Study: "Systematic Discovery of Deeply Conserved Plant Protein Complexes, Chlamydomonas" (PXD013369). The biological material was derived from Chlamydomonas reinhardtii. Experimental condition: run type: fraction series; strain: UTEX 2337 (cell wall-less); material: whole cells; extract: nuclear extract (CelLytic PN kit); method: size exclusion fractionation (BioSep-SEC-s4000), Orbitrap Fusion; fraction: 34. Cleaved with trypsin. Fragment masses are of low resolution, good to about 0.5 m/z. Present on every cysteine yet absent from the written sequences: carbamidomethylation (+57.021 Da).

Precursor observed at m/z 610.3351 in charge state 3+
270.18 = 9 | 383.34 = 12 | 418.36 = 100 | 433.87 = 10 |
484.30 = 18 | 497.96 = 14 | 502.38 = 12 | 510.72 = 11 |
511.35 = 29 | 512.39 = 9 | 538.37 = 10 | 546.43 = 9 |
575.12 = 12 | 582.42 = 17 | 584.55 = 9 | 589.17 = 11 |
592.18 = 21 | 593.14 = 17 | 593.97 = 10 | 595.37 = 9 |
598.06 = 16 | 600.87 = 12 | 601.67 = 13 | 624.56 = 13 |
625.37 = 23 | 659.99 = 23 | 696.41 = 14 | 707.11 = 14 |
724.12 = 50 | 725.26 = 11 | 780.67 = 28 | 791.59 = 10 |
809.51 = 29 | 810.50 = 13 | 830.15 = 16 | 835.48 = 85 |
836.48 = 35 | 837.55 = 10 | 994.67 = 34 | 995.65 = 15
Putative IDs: {"VAVLGAAGGIGQPLSM(+15.99)LMK": "50%", "VAVLGAAGGIGQPLSMLM(+15.99)K": "45%"}
These differ only in where the modification sits.
Precursor neutral mass: 1827.983 Da
Assigned peaks, assuming the first:
mz,ion
538.37,y4
625.37,y5
835.48,y7
418.36,y7²⁺
510.72,y9²⁺
624.56,y12²⁺
659.99,y13²⁺
724.12,y15²⁺
780.67,y16²⁺
830.15,y17²⁺
270.18,b3
383.34,b4
511.35,b6
582.42,b7
696.41,b9
809.51,b10
433.87,b11²⁺
994.67,b12
497.96,b12²⁺
546.43,b13²⁺
512.39,b6 M+1
810.50,b10 M+1
836.48,y7 M+1
995.65,b12 M+1